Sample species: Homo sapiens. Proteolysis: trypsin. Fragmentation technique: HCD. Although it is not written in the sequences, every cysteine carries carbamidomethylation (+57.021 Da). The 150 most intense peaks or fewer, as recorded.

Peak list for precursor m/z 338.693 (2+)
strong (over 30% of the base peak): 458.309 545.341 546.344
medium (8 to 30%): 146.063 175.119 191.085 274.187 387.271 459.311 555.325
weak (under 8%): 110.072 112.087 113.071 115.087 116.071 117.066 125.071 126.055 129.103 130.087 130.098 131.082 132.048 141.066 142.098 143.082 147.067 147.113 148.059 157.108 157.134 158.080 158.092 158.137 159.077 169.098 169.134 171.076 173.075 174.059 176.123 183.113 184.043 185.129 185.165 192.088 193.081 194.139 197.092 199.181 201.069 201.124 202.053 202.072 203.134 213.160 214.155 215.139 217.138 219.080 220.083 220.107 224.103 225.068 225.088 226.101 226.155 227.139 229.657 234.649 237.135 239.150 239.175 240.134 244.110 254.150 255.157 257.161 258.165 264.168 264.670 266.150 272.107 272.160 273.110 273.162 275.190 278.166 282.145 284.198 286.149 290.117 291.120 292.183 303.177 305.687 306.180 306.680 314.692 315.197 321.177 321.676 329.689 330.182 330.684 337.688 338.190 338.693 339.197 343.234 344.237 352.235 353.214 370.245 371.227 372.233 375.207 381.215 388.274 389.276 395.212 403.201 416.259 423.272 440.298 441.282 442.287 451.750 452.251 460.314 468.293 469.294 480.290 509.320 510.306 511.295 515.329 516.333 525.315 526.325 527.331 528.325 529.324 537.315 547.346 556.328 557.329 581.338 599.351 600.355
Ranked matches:
#1 MSALVR (confidence 0.80)
#2 MSAIVR (confidence 0.15)
Mass alone cannot separate the I and L versions.
Ion assignments (best match):
immonium R-NH3: 112.087
internal SA-CO: 131.082
internal SA-H2O: 141.066
y1-H2O: 157.108
internal AL-CO: 157.134
y1-NH3: 158.092
internal AL-CO+i: 158.137
internal SA: 159.077
y1: 175.119
y1+i: 176.123
internal AL: 185.129
internal LV-CO: 185.165
a2: 191.085
a2+i: 192.088
b2-H2O: 201.069
b2-H2O+i: 202.072
internal LV: 213.160
b2: 219.080
b2+i: 220.083
y4^2: 229.657
internal SAL-H2O: 254.150
y2-NH3: 257.161
y2-NH3+i: 258.165
y5-H2O^2: 264.168
y5-H2O^2+i: 264.670
b3-H2O: 272.107
internal SAL: 272.160
b3-H2O+i: 273.110
internal SAL+i: 273.162
y2: 274.187
y2+i: 275.190
internal ALV: 284.198
b3: 290.117
b3+i: 291.120
parent-H2O^2: 329.689
parent-NH3^2: 330.182
parent-NH3^2+i: 330.684
parent^2: 338.693
parent^2+i: 339.197
y3-NH3: 370.245
internal SALV: 371.227
internal SALV+i: 372.233
a4: 375.207
y3: 387.271
y3+i: 388.274
y3+2i: 389.276
b4: 403.201
y4-H2O: 440.298
y4-NH3: 441.282
y4-NH3+i: 442.287
y4: 458.309
y4+i: 459.311
y4+2i: 460.314
y5-H2O: 527.331
y5: 545.341
y5+i: 546.344
y5+2i: 547.346